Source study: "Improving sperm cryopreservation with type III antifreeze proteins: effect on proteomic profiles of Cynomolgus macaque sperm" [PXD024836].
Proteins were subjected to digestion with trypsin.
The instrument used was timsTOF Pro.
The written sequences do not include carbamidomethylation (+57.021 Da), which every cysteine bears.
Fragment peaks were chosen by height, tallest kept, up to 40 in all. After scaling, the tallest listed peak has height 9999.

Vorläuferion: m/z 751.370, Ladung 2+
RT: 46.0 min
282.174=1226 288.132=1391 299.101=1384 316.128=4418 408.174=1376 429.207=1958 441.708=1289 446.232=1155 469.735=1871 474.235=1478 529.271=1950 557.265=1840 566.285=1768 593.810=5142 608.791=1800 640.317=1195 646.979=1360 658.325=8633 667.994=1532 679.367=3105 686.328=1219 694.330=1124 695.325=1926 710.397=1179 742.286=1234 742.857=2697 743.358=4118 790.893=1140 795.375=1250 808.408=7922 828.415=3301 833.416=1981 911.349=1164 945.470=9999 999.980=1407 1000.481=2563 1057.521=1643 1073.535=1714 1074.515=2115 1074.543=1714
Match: WELQHEIEVYR
Probability: 99%
Modifications: none
Molecular formula: C69H100N18O20
Monoisotopic mass: 1500.7361 Da
Bonds covered: 7 of 10
Observed mass: 1500.725 Da
Termini: one end was not made by the enzyme
Stretches of unproven order: E8-R11
Labelled peaks: 288.132 (a2); 316.128 (b2); 429.207 (b3); 529.271 (a4); 557.265 (b4); 566.285 (y4); 593.810 (y9^2+); 658.325 (y10^2+); 679.367 (y5); 694.330 (b5); 742.857 (prec-NH3^2+); 743.358 (prec-NH3^2+ isotope); 808.408 (y6); 945.470 (y7); 1073.535 (y8); 1074.543 (y8 isotope)